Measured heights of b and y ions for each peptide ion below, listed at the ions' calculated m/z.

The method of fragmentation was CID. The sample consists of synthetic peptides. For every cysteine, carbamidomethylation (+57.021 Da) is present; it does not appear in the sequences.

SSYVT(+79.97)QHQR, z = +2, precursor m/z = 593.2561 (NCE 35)
1011.393 | 24 "b8+"
883.335 | 29 "b7+"
848.377 | 24 "y6+"
749.309 | 85 "y5+"
746.276 | 5 "b6+"
568.295 | 76 "y4+"
549.740 | 25 "y8++"
506.224 | 100 "y7++"
440.236 | 97 "y3+"
437.203 | 23 "b4+"
424.692 | 14 "y6++"
375.158 | 5 "y5++"
338.135 | 40 "b3+"
303.178 | 61 "y2+"
175.071 | 9 "b2+"

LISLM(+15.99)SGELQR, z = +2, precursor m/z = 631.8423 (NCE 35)
1088.566 | 11 "b10+"
1036.509 | 100 "y9+"
960.507 | 6 "b9+"
949.477 | 17 "y8+"
847.423 | 6 "b8+"
836.393 | 50 "y7+"
689.358 | 56 "y6+"
661.359 | 6 "b6+"
602.326 | 28 "y5+"
575.300 | 22 "y10++"
574.327 | 17 "b5+"
545.304 | 11 "y4+"
518.758 | 72 "y9++"
475.242 | 6 "y8++"
418.700 | 22 "y7++"
416.262 | 17 "y3+"
314.207 | 6 "b3+"
303.178 | 17 "y2+"
227.175 | 17 "b2+"

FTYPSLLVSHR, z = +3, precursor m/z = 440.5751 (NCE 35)
822.440 | 3 "b7+"
811.478 | 1 "y7+"
724.446 | 1 "y6+"
709.356 | 5 "b6+"
611.362 | 4 "y5+"
596.271 | 1 "b5+"
586.825 | 40 "y10++"
573.303 | 1 "b10++"
536.301 | 100 "y9++"
498.278 | 12 "y4+"
454.769 | 26 "y8++"
412.187 | 9 "b3+"
406.243 | 4 "y7++"
399.210 | 13 "y3+"
362.727 | 2 "y6++"
312.178 | 3 "y2+"
306.185 | 4 "y5++"
249.123 | 23 "b2+"
175.119 | 2 "y1+"

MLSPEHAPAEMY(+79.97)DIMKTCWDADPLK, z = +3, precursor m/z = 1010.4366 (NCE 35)
1924.804 | 1 "b16+"
1796.709 | 10 "b15+"
1665.669 | 4 "b14+"
1592.745 | 1 "y13+"
1552.585 | 13 "b13+"
1449.631 | 3 "y24++"
1442.099 | 12 "b24++"
1437.558 | 3 "b12+"
1393.089 | 3 "y23++"
1385.557 | 3 "b23++"
1364.634 | 17 "y11+"
1349.573 | 9 "y22++"
1337.030 | 94 "b22++"
1301.047 | 14 "y21++"
1279.517 | 13 "b21++"
1243.998 | 41 "b20++"
1236.525 | 22 "y20++"
1233.593 | 17 "y10+"
1194.528 | 12 "b11+"
1186.485 | 6 "b19++"
1167.996 | 42 "y19++"
1132.477 | 100 "y18++"
1105.498 | 54 "y9+"
1093.445 | 6 "b18++"
1083.951 | 16 "y17++"
1063.488 | 12 "b10+"
983.911 | 28 "y15++"
962.906 | 48 "b16++"
934.445 | 17 "b9+"
918.391 | 12 "y14++"
898.858 | 6 "b15++"
863.408 | 12 "b8+"
844.420 | 19 "y7+"
833.338 | 9 "b14++"
796.876 | 6 "y13++"
776.796 | 19 "b13++"
766.355 | 33 "b7+"
739.363 | 20 "y12++"
719.283 | 4 "b12++"
695.318 | 20 "b6+"
682.820 | 16 "y11++"
658.341 | 14 "y6+"
617.300 | 16 "y10++"
597.768 | 6 "b11++"
558.259 | 4 "b5+"
553.253 | 4 "y9++"
543.314 | 32 "y5+"
532.247 | 4 "b10++"
502.729 | 3 "y8++"
472.277 | 10 "y4+"
467.726 | 3 "b9++"
432.208 | 1 "b8++"
429.217 | 6 "b4+"
422.714 | 3 "y7++"
383.681 | 1 "b7++"
357.250 | 71 "y3+"
348.163 | 1 "b6++"

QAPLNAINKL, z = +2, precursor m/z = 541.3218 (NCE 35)
950.542 | 4 "b9+"
882.541 | 49 "y8+"
822.447 | 4 "b8+"
708.404 | 5 "b7+"
672.404 | 23 "y6+"
595.320 | 3 "b6+"
558.361 | 14 "y5+"
524.283 | 27 "b5+"
487.324 | 14 "y4+"
477.293 | 3 "y9++"
475.775 | 28 "b9++"
441.774 | 100 "y8++"
410.240 | 59 "b4+"
393.248 | 8 "y7++"
374.240 | 23 "y3+"
297.156 | 24 "b3+"
279.684 | 9 "y5++"
260.197 | 7 "y2+"
200.103 | 14 "b2+"

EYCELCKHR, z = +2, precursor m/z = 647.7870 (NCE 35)
1002.461 | 33 "y7+"
983.396 | 17 "b7+"
855.301 | 17 "b6+"
842.430 | 42 "y6+"
713.388 | 67 "y5+"
695.271 | 17 "b5+"
600.303 | 75 "y4+"
583.266 | 92 "y8++"
582.186 | 8 "b4+"
501.734 | 75 "y7++"
453.144 | 8 "b3+"
440.273 | 25 "y3+"
312.178 | 100 "y2+"

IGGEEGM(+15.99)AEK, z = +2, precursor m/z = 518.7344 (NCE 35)
923.378 | 100 "y9+"
890.356 | 29 "b9+"
866.356 | 85 "y8+"
809.335 | 10 "y7+"
761.313 | 12 "b8+"
690.276 | 6 "b7+"
680.292 | 49 "y6+"
551.249 | 59 "y5+"
486.219 | 58 "b5+"
462.192 | 6 "y9++"
433.682 | 13 "y8++"
357.177 | 13 "b4+"
347.193 | 17 "y3+"
276.155 | 12 "y2+"
228.134 | 6 "b3+"
171.113 | 5 "b2+"

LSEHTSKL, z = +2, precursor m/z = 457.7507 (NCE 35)
801.410 | 4 "y7+"
783.400 | 7 "b7+"
714.378 | 3 "y6+"
655.305 | 3 "b6+"
585.336 | 4 "y5+"
568.273 | 2 "b5+"
467.225 | 1 "b4+"
448.277 | 100 "y4+"
401.209 | 21 "y7++"
392.203 | 28 "b7++"
357.693 | 3 "y6++"
347.229 | 2 "y3+"
260.197 | 1 "y2+"
201.123 | 2 "b2+"

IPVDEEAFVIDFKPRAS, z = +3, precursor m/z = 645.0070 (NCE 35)
1228.610 | 4 "b11+"
1000.499 | 8 "b9+"
933.515 | 4 "y8+"
910.465 | 63 "y16++"
901.430 | 17 "b8+"
861.938 | 100 "y15++"
820.431 | 21 "y7+"
812.404 | 100 "y14++"
754.362 | 17 "b7+"
705.404 | 42 "y6+"
690.370 | 12 "y12++"
625.848 | 25 "y11++"
590.330 | 12 "y10++"
558.336 | 8 "y5+"
554.282 | 4 "b5+"
516.795 | 8 "y9++"
467.261 | 8 "y8++"
430.241 | 25 "y4+"
410.719 | 4 "y7++"
353.206 | 17 "y6++"

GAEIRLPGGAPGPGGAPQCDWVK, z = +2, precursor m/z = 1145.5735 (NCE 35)
1858.886 | 27 "b20+"
1763.853 | 6 "y18+"
1743.859 | 3 "b19+"
1650.769 | 19 "y17+"
1583.829 | 8 "b18+"
1553.717 | 4 "y16+"
1496.695 | 5 "y15+"
1455.770 | 2 "b17+"
1439.674 | 6 "y14+"
1368.636 | 72 "y13+"
1358.718 | 66 "b16+"
1287.680 | 6 "b15+"
1271.584 | 5 "y12+"
1230.659 | 8 "b14+"
1214.562 | 17 "y11+"
1173.637 | 1 "b13+"
1117.510 | 21 "y10+"
1081.544 | 33 "y21++"
1076.585 | 19 "b12+"
1072.521 | 40 "b22++"
1060.488 | 14 "y9+"
1022.987 | 11 "b21++"
1019.563 | 6 "b11+"
1017.023 | 71 "y20++"
1003.467 | 7 "y8+"
960.481 | 8 "y19++"
932.429 | 57 "y7+"
929.947 | 4 "b20++"
922.510 | 100 "b10+"
872.433 | 4 "b19++"
851.473 | 16 "b9+"
835.377 | 2 "y6+"
825.888 | 2 "y17++"
794.452 | 9 "b8+"
792.418 | 3 "b18++"
737.430 | 2 "b7+"
720.340 | 3 "y14++"
707.318 | 5 "y5+"
644.344 | 2 "b15++"
640.378 | 17 "b6+"
547.287 | 5 "y4+"
538.796 | 2 "b12++"
527.294 | 15 "b5+"
510.285 | 3 "b11++"
432.261 | 16 "y3+"

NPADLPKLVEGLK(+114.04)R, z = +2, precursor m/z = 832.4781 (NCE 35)
1489.837 | 2 "b13+"
1452.853 | 2 "y12+"
1381.816 | 11 "y11+"
1266.789 | 12 "y10+"
1247.699 | 4 "b12+"
1153.705 | 100 "y9+"
1134.615 | 3 "b11+"
1077.594 | 7 "b10+"
1056.652 | 5 "y8+"
948.551 | 5 "b9+"
928.557 | 18 "y7+"
849.483 | 4 "b8+"
815.473 | 39 "y6+"
775.457 | 31 "y13++"
745.422 | 3 "b13++"
736.399 | 1 "b7+"
726.930 | 14 "y12++"
716.405 | 20 "y5+"
691.412 | 18 "y11++"
633.898 | 19 "y10++"
624.353 | 2 "b12++"
608.304 | 1 "b6+"
587.362 | 23 "y4+"
577.356 | 11 "y9++"
567.811 | 3 "b11++"
530.341 | 3 "y3+"
528.830 | 4 "y8++"
511.251 | 11 "b5+"
474.779 | 1 "b9++"
417.257 | 2 "y2+"
398.167 | 16 "b4+"
368.703 | 2 "b7++"
283.140 | 1 "b3+"

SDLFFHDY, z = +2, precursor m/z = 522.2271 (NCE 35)
862.373 | 60 "b7+"
841.388 | 60 "y6+"
747.346 | 12 "b6+"
728.304 | 100 "y5+"
610.287 | 11 "b5+"
581.235 | 89 "y4+"
478.711 | 24 "y7++"
463.219 | 54 "b4+"
434.167 | 22 "y3+"
431.690 | 79 "b7++"
421.198 | 28 "y6++"
364.656 | 7 "y5++"
316.150 | 41 "b3+"
297.108 | 7 "y2+"
203.066 | 23 "b2+"
182.081 | 52 "y1+"

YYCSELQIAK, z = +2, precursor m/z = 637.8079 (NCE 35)
1128.503 | 7 "b9+"
1111.545 | 4 "y9+"
1057.466 | 7 "b8+"
948.482 | 100 "y8+"
944.382 | 6 "b7+"
816.323 | 9 "b6+"
788.451 | 59 "y7+"
703.239 | 8 "b5+"
701.419 | 14 "y6+"
574.197 | 15 "b4+"
572.377 | 21 "y5+"
556.276 | 20 "y9++"
487.165 | 29 "b3+"
474.745 | 28 "y8++"
459.293 | 18 "y4+"
394.729 | 2 "y7++"
331.234 | 9 "y3+"
327.134 | 24 "b2+"
218.150 | 5 "y2+"